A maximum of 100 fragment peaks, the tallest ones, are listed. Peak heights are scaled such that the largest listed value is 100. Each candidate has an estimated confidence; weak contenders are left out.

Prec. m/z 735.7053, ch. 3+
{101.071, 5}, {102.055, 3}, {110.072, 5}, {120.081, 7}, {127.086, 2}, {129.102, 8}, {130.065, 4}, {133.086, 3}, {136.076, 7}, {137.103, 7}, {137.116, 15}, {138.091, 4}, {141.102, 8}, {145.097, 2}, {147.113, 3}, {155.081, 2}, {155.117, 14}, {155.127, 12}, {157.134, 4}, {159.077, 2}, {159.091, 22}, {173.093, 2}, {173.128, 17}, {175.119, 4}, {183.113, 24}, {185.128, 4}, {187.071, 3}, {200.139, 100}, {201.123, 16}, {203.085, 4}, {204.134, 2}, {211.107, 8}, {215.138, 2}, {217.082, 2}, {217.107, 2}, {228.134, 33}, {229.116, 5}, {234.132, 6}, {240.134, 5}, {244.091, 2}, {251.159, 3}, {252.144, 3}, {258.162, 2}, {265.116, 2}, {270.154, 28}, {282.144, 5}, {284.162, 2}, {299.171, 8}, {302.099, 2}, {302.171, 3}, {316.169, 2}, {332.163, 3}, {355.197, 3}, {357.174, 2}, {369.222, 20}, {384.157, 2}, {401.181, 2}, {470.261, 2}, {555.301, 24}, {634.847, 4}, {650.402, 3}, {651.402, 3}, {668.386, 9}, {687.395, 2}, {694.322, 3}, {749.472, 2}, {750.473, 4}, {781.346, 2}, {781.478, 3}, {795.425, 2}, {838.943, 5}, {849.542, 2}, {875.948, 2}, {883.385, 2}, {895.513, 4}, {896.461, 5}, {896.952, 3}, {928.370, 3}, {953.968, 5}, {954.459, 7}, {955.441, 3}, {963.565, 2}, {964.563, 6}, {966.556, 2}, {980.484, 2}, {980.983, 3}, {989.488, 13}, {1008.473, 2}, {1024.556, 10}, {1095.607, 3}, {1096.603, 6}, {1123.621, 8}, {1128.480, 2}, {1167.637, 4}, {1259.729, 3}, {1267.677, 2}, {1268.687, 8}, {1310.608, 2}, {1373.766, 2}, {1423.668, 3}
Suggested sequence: NLADDSSENK(+8)VENLLWVDK(+8) (99%)
Mods: a heavy SILAC label on K10 and a heavy SILAC label on K19 | Chemical formula: C82[13C]12H149N21[15N]4O35 | Error: +0.4 ppm | Bond coverage: 16 of 18 | Source protein: Replication factor C subunit 1 (RFC1, P35251) | Protein's organism: Homo sapiens | Residues the ladder does not order: N1-L2, S7-E8
Fragment matches: 200.139: a2, 228.134: b2, 270.154: y2, 555.301: y4, 159.091: imm W, 369.222: y3, 201.123: int VE-CO, 137.116: y1-H2O, 989.488: y17++, 155.127: y1, 1024.556: y8, 668.386: y5, 1123.621: y9, 299.171: b3, 211.107: b2-NH3, 953.968: y16++, 229.116: int VE, 896.461: y15++, 838.943: y14++, 282.144: b3-NH3, 157.134: int LA-CO, 895.513: y7, 185.128: int LA, 251.159: int NK(+8), 102.055: imm E, 252.144: y2-H2O, 928.370: b9-H2O, 1259.729: y10, 187.071: int AD, 781.478: y6, 980.983: y17-NH3++, 244.091: int EN, 302.099: int ADD, 687.395: y11++, 1373.766: y11, 795.425: y13++, 980.484: y17-H2O++, 217.082: int SE, 357.174: int ENL, 470.261: int ENLL, 159.077: int AD-CO, 1310.608: b12, 401.181: int WVD

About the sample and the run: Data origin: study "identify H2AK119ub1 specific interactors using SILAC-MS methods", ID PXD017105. The origin of the sample is Homo sapiens. Conditions of this sample: strain: HEK293T; material: nuclear extract pull-down; extract: mononucleosome pull-down, in-gel digest; bait: H2AK119ub1 mononucleosome and unmodified H2A mononucleosome mixed. Proteolytic enzyme: trypsin. Which instrument and fragmentation? Q Exactive and HCD.